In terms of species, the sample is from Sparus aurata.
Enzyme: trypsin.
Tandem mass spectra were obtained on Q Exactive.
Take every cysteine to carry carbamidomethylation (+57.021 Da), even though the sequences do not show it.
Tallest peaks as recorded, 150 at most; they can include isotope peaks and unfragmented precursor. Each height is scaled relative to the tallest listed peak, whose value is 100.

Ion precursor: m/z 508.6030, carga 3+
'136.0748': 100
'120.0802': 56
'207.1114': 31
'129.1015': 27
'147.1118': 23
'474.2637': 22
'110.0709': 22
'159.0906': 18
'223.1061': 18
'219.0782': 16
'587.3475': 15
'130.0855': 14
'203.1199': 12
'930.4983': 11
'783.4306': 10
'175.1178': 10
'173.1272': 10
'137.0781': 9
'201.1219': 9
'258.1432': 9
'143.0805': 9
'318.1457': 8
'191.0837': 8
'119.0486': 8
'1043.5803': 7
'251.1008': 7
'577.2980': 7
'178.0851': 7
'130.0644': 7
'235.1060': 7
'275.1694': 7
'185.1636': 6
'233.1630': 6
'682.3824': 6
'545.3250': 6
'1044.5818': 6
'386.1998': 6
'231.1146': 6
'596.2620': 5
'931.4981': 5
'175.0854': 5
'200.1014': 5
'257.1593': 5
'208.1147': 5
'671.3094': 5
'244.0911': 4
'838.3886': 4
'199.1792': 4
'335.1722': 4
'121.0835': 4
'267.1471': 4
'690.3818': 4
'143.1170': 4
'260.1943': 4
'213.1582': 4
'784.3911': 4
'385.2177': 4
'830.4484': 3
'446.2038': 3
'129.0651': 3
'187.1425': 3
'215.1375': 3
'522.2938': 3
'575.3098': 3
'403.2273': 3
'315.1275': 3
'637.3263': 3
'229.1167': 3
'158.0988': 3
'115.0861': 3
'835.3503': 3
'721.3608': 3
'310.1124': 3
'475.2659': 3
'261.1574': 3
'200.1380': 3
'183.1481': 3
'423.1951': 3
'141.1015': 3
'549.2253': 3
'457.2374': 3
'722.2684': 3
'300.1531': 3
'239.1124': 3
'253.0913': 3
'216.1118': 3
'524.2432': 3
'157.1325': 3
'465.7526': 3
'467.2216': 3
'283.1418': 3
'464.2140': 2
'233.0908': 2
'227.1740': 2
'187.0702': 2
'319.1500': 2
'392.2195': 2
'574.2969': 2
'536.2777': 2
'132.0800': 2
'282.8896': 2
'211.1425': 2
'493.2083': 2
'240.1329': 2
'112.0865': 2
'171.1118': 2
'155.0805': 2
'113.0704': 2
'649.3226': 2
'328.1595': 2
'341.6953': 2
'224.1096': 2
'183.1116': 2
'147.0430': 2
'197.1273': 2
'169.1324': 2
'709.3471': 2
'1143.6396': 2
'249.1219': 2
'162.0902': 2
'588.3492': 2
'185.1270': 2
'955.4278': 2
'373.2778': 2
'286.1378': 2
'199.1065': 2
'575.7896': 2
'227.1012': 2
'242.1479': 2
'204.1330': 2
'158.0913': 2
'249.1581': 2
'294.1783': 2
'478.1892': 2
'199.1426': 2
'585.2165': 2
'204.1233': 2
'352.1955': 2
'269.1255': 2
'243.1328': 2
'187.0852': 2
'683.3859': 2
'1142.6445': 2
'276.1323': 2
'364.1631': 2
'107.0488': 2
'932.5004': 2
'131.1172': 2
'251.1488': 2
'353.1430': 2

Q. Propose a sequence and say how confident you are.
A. YSMVLFTHGDLLK 0.99

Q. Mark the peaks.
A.
110.0709,immonium H
120.0802,immonium F
121.0835,immonium F isotope
129.1015,y1-H2O
130.0855,y1-NH3
136.0748,immonium Y
137.0781,immonium Y isotope
147.1118,y1
185.1636,int(VL-CO)
187.1425,y3^2
191.0837,int(SM-CO)
199.1792,int(LL-CO)
201.1219,int(DL-CO)
203.1199,int(MV-CO)
204.1233,int(MV-CO) isotope
213.1582,int(VL)
219.0782,int(SM)
223.1061,a2
224.1096,a2 isotope
227.1740,int(LL)
229.1167,int(DL)
231.1146,int(MV)
233.0908,b2-H2O
233.1630,int(LF-CO)
239.1124,int(TH)
249.1219,int(FT)
251.1008,b2
260.1943,y2
261.1574,int(LF)
286.1378,int(GDL)
310.1124,int(HGD)
318.1457,int(SMV)
319.1500,int(SMV) isotope
341.6953,y6^2
373.2778,y3
392.2195,y7^2
423.1951,int(HGDL)
457.2374,y8-NH3^2
465.7526,y8^2
522.2938,y9^2
545.3250,y5
682.3824,y6
683.3859,y6 isotope
783.4306,y7
930.4983,y8
931.4981,y8 isotope
932.5004,y8 2nd isotope
1043.5803,y9
1044.5818,y9 isotope
1142.6445,y10
1143.6396,y10 isotope

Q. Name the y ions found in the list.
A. y1, y2, y3, y5, y6, y7, y8, y9 and y10.

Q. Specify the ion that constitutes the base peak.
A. m/z 136.0748 = immonium Y; the immonium ion of tyrosine.

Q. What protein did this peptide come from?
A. AIG1-type G domain-containing protein (A0A671X9P7), residues 135 to 147 (other genes whose proteins hold it: 5).

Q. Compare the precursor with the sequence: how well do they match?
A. That is an error of +1.2 ppm, since the calculated m/z is 508.6024.